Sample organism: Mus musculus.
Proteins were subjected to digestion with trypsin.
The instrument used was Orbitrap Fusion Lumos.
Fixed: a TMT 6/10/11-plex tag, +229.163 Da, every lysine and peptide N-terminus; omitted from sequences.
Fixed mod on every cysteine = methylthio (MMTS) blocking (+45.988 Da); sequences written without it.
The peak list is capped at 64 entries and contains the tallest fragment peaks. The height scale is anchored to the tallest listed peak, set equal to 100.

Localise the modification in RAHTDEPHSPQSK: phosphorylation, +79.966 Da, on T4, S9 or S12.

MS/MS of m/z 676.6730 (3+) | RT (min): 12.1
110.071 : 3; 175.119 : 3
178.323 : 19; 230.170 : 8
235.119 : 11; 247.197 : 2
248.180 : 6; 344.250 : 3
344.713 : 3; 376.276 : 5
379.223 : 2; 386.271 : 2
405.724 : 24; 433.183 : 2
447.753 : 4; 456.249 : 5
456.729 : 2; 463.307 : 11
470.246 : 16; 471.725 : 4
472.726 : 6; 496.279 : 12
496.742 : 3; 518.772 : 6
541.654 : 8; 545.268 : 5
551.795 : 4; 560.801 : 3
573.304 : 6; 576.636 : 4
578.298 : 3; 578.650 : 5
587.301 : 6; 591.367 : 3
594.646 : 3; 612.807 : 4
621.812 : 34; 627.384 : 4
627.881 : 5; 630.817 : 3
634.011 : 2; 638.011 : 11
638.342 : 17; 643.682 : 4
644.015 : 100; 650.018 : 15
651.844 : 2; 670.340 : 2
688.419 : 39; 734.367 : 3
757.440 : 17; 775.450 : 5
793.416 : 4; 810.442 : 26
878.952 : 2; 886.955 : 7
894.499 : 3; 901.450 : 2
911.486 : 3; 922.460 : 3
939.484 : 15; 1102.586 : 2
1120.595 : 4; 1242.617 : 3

Modified at S9: RAHTDEPHS(ph)PQSK. The site that agrees with y2 at 463.307, y3 at 591.367 and y4 at 688.419 is S9 and not S12. b5^2 at 405.724, b6^2 at 470.246 and b5 at 810.442 will fit S9 but will not fit T4.

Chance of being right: 99%
Annotation: precursor-H3PO4^3 644.015 | y4 688.419 | b9-H3PO4^2 621.812 | b5 810.442 | b5^2 405.724 | y5-H3PO4 757.440 | b6^2 470.246 | b6 939.484 | y7-H3PO4^2 496.279 | y2 463.307 | internal PH 235.119 | intact tag 230.170 | b7^2 518.772 | b8^2 587.301 | y1 376.276 | y7^2 545.268 | y6-H3PO4^2 447.753 | y8-H3PO4 1120.595 | b5-NH3 793.416 | y3 591.367 | b6-NH3 922.460 | y6-H3PO4 894.499 | b11-H3PO4^2 734.367 | y6^2 496.742 | a6 911.486 | y8-H3PO4^2 560.801 | imm. H 110.071 | b9-H3PO4 1242.617 | b8-H2O^2 578.298 | y4^2 344.713 | y5-H3PO4^2 379.223 | b1 386.271 | b10-H3PO4^2 670.340